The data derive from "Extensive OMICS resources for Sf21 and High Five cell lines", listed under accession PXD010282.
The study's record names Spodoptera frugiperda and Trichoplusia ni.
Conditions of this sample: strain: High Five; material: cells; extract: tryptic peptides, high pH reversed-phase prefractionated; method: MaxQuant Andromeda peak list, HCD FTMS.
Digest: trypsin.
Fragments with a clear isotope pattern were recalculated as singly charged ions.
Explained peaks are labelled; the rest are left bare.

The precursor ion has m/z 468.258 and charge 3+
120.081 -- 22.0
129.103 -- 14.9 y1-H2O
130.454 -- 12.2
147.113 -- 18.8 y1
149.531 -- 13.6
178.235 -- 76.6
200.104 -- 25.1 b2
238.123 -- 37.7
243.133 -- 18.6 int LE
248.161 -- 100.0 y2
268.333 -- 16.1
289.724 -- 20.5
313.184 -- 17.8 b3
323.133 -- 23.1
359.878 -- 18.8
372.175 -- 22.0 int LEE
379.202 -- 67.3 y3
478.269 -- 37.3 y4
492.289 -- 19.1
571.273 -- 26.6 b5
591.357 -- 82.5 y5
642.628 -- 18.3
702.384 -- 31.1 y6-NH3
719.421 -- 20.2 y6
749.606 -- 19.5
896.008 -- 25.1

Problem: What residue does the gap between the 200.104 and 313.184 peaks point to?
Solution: The observed gap, 113.080, agrees with the residue mass of leucine or isoleucine (L/I), 113.084.

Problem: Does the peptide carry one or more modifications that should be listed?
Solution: No reportable modification.

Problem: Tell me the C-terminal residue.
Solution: Lysine, written K.

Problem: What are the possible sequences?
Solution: AQLEELQIVMTK (99%)

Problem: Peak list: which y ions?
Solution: y1, y2, y3, y4, y5 and y6.

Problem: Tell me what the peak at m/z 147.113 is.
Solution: Peak m/z 147.113 -> y1: the last residue (K), charge 1+.